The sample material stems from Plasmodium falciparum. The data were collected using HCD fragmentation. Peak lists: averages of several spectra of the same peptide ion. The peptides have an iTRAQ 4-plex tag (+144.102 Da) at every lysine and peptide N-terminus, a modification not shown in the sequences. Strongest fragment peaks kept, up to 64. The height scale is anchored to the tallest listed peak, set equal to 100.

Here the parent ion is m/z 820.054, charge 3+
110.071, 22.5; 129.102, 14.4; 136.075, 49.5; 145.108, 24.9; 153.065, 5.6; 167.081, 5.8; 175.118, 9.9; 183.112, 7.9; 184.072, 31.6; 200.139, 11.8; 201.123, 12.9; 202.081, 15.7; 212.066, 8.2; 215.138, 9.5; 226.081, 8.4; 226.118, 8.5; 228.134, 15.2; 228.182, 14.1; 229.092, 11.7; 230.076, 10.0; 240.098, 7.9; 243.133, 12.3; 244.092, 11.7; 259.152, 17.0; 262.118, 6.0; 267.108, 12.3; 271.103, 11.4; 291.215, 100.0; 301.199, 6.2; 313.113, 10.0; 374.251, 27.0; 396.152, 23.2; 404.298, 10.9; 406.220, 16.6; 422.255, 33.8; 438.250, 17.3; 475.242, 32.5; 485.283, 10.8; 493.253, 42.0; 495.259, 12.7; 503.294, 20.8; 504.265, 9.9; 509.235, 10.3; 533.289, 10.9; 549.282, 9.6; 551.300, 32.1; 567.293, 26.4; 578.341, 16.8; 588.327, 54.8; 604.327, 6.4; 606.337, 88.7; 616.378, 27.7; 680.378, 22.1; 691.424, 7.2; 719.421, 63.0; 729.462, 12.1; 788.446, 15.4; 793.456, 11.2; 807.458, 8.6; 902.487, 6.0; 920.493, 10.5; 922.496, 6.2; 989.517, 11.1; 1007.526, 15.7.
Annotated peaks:
291.215  y1 +K
438.250  y2 +M[+15.9949]
567.293  y3 +E
680.378  y4 +L
793.456  y5 +L
922.496  y6 +E
259.152  b1 +N
406.220  b2 +F
493.253  b3 +S
606.337  b4 +L
719.421  b5 +I
920.493  b7 +SN
1007.526  b8 +S
374.251  y2-CH4SO
503.294  y3-CH4SO
549.282  y3-H2O
616.378  y4-CH4SO
729.462  y5-CH4SO
475.242  b3-H2O
588.327  b4-H2O
788.446  b6-H2O
902.487  b7-H2O
989.517  b8-H2O
578.341  a4
691.424  a5
183.112  int. SL-H2O
184.072  int. SN-H2O
201.123  int. SL
202.081  int. SN
215.138  int. EL-CO
226.081  int. NE-H2O
243.133  int. EL
244.092  int. NE
145.108  tag ion
Top candidate: NFSLISNSM[+15.9949]TS[+79.9663]NELLEM[+15.9949]K - 0.55 or NFSLISNSM[+15.9949]T[+79.9663]SNELLEM[+15.9949]K - 0.35 or NFSLISNS[+79.9663]M[+15.9949]TSNELLEM[+15.9949]K - 0.05
The peaks do not settle the modification site.
Source protein: Multidrug resistance protein 1 (PF3D7_0523000, Q7K6A5)
Protein positions: 504-521
Taxon: Plasmodium falciparum